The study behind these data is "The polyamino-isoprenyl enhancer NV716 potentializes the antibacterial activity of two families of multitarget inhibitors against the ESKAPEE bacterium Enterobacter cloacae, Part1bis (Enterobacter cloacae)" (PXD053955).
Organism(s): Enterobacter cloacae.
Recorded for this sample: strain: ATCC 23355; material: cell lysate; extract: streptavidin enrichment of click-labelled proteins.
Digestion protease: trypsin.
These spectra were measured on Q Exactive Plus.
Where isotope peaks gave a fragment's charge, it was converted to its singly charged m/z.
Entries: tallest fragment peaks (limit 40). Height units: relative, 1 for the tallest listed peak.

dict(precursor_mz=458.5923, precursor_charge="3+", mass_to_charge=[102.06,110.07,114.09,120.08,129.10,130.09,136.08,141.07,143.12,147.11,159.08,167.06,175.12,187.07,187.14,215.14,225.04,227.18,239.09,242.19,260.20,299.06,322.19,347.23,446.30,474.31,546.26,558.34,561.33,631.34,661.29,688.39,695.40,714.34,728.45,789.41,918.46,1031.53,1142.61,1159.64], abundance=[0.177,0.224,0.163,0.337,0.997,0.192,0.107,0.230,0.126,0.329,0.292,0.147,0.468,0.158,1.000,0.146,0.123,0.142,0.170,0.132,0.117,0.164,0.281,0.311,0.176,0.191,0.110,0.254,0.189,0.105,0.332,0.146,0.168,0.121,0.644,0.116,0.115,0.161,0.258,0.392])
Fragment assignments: 147.11: y1, 260.20: y2, 347.23: y3, 446.30: y4, 561.33: y5, 789.41: y8, 918.46: y9, 1031.53: y10, 1159.64: y11, 215.14: b2, 129.10: y1-18, 130.09: y1-17, 242.19: y2-18, 1142.61: y11-17, 187.14: a2, 102.06: imm E
Interpretation: TIKLEGGNDVSLK
How sure: high, 99%
Other possibilities: none close
Modified residues: none
Elemental formula: C59H104N16O21
Monoisotopic mass: 1372.7562 Da
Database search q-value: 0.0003
Precursor neutral mass: 1372.755 Da
Order taken from the database: T1-I2, G6-N8